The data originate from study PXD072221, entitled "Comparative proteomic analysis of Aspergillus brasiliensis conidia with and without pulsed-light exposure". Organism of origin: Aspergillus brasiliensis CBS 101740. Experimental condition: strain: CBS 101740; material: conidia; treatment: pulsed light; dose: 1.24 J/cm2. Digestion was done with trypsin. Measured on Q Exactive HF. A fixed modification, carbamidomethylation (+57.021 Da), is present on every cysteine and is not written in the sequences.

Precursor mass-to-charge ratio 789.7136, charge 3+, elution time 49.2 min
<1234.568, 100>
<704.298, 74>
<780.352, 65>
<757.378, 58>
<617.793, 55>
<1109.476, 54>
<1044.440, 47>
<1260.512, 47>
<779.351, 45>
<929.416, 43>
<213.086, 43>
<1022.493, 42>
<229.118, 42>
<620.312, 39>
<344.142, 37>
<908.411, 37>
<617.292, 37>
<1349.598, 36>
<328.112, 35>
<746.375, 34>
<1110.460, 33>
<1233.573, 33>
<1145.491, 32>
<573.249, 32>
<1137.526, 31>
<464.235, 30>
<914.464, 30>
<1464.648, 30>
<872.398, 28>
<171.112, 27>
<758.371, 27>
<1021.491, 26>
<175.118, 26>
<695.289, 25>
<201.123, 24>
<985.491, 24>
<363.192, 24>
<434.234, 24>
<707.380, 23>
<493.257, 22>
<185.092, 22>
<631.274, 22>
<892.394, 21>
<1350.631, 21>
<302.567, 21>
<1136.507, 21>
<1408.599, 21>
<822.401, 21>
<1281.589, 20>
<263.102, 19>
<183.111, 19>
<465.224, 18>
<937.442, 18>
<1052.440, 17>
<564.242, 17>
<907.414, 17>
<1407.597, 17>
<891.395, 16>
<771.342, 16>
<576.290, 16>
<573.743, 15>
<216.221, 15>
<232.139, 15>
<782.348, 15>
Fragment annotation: y1 = 175.118 | y2 = 232.139 | y7 = 707.380 | y8 = 822.401 | y9 = 937.442 | y10 = 1052.440 | y11 = 1109.476 | b6 = 746.375 | b8 = 914.464 | b9 = 985.491 | b9²⁺ = 493.257
Matches:
1. IERFEAPAATTAGDDDGFATVGR - 0.90
Modified residues: none; Molecular formula: C101H155N29O37; Theoretical neutral mass: 2366.1139 Da; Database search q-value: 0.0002; Protein: Eukaryotic translation initiation factor 3 subunit C (NIP1, A0A1L9UYV2); Residues: 215-237; Species: Aspergillus brasiliensis; Observed mass: 2366.119 Da
Probably mixed in: IDDPDLQWETSEK [z=2] - b2 = 229.118 | b3 = 344.142 | y4 = 464.235 | y6 = 779.351 | y7 = 907.414